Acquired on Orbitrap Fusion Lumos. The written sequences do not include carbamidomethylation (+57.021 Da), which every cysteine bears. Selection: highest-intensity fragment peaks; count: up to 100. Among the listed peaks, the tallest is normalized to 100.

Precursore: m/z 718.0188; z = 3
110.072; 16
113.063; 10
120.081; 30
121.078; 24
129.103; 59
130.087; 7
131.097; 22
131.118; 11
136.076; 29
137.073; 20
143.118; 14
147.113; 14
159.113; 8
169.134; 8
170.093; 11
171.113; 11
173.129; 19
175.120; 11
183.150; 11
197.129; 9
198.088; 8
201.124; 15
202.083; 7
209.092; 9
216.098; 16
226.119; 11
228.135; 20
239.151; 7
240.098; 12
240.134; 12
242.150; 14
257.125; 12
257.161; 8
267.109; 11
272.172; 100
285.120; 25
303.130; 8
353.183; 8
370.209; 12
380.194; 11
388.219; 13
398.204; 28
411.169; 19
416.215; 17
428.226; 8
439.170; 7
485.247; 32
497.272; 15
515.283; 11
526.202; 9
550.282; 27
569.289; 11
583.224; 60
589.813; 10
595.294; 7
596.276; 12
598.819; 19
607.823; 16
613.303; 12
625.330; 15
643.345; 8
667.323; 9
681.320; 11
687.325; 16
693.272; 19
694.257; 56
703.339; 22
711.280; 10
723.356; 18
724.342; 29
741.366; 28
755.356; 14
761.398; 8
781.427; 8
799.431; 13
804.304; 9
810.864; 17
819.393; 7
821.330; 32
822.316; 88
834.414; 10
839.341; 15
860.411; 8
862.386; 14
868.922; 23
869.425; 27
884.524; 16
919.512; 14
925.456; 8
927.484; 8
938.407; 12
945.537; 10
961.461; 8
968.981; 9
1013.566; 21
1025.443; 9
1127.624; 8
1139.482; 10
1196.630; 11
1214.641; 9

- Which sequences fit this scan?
  GGTSLVQKLENSVQQGSS[+79.9663]PR
Match confidence: very likely, 95%

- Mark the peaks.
  173.129,SL-CO internal
175.120,y1
198.088,b3-H2O
201.124,SL internal
202.083,NS internal
216.098,b3
228.135,VQ internal
257.125,QQ internal
257.161,QK internal
272.172,y2
285.120,b4-H2O
303.130,b4
388.219,a5
398.204,b5-H2O
411.169,y7-H2O 2+
416.215,b5
428.226,y4-H3PO4
439.170,y3
485.247,y5-H3PO4
497.272,b6-H2O
515.283,b6
526.202,y4
583.224,y5
598.819,b12-H2O 2+
607.823,b12 2+
613.303,y6-H3PO4
625.330,b7-H2O
643.345,b7
693.272,y6-H2O
694.257,y6-NH3
711.280,y6
741.366,y7-H3PO4
755.356,y13 2+
819.393,y14 2+
821.330,y7-H2O
822.316,y7-NH3
839.341,y7
860.411,y15-NH3 2+
868.922,y15 2+
869.425,y15 2+ isotope
884.524,b9
925.456,y16 2+
938.407,y8
968.981,y17 2+
1013.566,b10
1025.443,y9
1139.482,y10
1196.630,b12-H2O
1214.641,b12

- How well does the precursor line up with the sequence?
  With a calculated m/z of 718.0180, the error comes to +1.1 ppm.